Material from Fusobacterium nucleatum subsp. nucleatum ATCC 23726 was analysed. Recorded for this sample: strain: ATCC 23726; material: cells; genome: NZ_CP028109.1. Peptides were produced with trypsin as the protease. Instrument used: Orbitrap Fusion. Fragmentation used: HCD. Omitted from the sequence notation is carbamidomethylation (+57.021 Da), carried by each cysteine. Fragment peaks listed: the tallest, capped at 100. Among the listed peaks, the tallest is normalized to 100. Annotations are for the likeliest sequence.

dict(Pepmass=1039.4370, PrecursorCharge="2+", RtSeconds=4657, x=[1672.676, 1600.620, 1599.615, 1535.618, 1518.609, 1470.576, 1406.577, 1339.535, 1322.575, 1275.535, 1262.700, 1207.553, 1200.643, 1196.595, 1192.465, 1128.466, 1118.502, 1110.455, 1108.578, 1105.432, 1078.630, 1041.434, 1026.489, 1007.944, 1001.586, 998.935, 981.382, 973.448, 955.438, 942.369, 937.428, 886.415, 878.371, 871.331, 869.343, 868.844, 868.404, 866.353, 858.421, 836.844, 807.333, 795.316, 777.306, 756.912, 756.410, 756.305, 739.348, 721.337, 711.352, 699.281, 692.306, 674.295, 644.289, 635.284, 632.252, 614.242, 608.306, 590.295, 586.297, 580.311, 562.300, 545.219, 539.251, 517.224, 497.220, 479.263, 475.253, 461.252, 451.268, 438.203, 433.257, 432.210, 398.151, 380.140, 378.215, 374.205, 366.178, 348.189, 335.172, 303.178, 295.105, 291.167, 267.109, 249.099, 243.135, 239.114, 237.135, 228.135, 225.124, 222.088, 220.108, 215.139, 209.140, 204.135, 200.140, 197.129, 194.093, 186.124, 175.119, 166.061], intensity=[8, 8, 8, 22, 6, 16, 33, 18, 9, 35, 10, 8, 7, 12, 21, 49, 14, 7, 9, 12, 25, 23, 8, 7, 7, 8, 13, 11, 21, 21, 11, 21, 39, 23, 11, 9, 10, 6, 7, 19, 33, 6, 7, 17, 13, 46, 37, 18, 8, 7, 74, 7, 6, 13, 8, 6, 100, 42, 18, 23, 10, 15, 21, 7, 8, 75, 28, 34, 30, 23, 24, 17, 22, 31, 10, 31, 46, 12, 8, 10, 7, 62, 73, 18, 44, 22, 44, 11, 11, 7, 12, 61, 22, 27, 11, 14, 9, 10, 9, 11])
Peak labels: 186.124 (y(2)-H2O), 204.135 (y(2)), 209.140 (int(VH-CO)), 215.139 (a(2)), 225.124 (b(2)-H2O), 237.135 (int(VH)), 239.114 (int(HE-CO)), 243.135 (b(2)), 249.099 (int(HE-H2O)), 267.109 (int(HE)), 291.167 (y(3)), 366.178 (int(VHE)), 374.205 (y(4)-CH4SO), 380.140 (int(HEM-H2O)), 398.151 (int(HEM)), 438.203 (y(4)), 451.268 (a(4)), 461.252 (b(4)-H2O), 475.253 (y(5)-CH4SO), 479.263 (b(4)), 497.220 (int(VHEM)), 539.251 (y(5)), 545.219 (int(HEMF)), 580.311 (a(5)), 590.295 (b(5)-H2O), 608.306 (b(5)), 635.284 (y(6)-CH4SO), 692.306 (y(7)-CH4SO), 699.281 (y(6)), 711.352 (a(6)), 721.337 (b(6)-H2O), 739.348 (b(6)), 756.305 (y(7)), 807.333 (y(8)-CH4SO), 836.844 (y(15)-CH4SO++), 858.421 (a(7)), 868.404 (b(7)-H2O), 868.844 (y(15)++), 869.343 (y(15)++ iso1), 871.331 (y(8)), 878.371 (y(9)-CH4SO), 886.415 (b(7)), 942.369 (y(9)), 955.438 (b(8)-H2O), 973.448 (b(8)), 1041.434 (y(10)-CH4SO), 1105.432 (y(10)), 1118.502 (b(9)-H2O), 1128.466 (y(11)-CH4SO), 1192.465 (y(11)), 1207.553 (b(10)), 1275.535 (y(12)-CH4SO), 1322.575 (b(11)), 1339.535 (y(12)), 1406.577 (y(13)-CH4SO), 1470.576 (y(13)), 1535.618 (y(14)-CH4SO), 1599.615 (y(14)), 1600.620 (y(14) iso1), 1672.676 (y(15)-CH4SO)
Likeliest peptide: EIVHEMFSYADGCTM(ox)SGK [0.99]
Molecular formula: C87H132N22O31S3
Theoretical neutral mass: 2076.8591 Da
Precursor error: +0.2 ppm
Intensity explained: 80%
Bonds covered: 15 of 17
Observed mass: 2076.859 Da
Residues the ladder does not order: E1-I2, G17-K18